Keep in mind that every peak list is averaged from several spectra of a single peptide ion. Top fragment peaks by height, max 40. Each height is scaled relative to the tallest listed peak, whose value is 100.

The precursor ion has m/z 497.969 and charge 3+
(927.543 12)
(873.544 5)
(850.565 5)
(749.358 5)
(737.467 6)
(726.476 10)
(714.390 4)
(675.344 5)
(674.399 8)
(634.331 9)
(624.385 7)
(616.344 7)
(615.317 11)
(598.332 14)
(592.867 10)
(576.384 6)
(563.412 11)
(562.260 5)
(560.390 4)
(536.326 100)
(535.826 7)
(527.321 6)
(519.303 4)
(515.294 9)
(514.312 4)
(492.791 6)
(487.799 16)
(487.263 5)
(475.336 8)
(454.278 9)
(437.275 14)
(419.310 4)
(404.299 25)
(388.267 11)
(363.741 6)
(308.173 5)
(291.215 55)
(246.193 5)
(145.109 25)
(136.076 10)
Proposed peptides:
- [iTRAQ4plex]-YIPTFYK[iTRAQ4plex]K[iTRAQ4plex] (confidence 99%)
Explained intensity: 57%; Backbone bonds with an ion: 7 of 7
Assigned peaks:
- Y immonium, 136.076
- intact tag, 145.109
- y1, 291.215
- b1, 308.173
- y3^2, 363.741
- y4^2, 437.275
- y5^2, 487.799
- y6-H2O^2, 527.321
- y6^2, 536.326
- y2, 563.412
- y7^2, 592.867
- y3, 726.476
- y4, 873.544

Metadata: The analysed material came from Plasmodium falciparum. Frag. method: HCD.